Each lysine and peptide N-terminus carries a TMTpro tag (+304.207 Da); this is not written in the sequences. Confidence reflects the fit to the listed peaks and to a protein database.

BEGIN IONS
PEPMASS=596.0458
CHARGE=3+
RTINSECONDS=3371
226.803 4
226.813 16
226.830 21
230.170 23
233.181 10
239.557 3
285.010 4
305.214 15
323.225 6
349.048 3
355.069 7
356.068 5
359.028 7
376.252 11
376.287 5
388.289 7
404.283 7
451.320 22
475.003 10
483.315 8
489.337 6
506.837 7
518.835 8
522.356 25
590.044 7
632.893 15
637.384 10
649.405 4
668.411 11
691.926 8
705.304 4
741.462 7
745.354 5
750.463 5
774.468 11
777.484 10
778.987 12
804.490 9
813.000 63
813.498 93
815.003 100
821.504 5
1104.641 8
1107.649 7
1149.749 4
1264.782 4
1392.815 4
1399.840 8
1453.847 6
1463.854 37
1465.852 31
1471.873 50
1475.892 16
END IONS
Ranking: {"VKEALDAK": "99%"}
Formula: C62[13C]21H143N13[15N]6O22
Monoisotopic mass: 1785.1182 Da
Mass error: -1.5 ppm
Intensity explained: 20%
Bond coverage: 6 of 7
From protein: GTP cyclohydrolase FolE2 (folE2, Q6MKE9)
Order not fixed by the main ion series: K2-E3
Fragment assignments:
mz,ion
305.214,tag ion
376.287,a1
404.283,b1
451.320,y1
483.315,b3++
518.835,b4++
522.356,y2
590.044,prec-H2O+++
632.893,b6++
637.384,y3
668.411,b7++
691.926,y7++
750.463,y4
821.504,y5
1149.749,b5
1264.782,b6

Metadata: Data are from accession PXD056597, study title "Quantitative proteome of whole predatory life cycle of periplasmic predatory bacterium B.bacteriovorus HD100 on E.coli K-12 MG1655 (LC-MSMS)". The sample material stems from Bdellovibrio bacteriovorus HD100. The sample: strain: HD100 and K-12 MG1655; material: cell pellet; genotype: wild type; medium: Ca/HEPES buffer. The digest was prepared with trypsin. Which instrument? Orbitrap Fusion Lumos.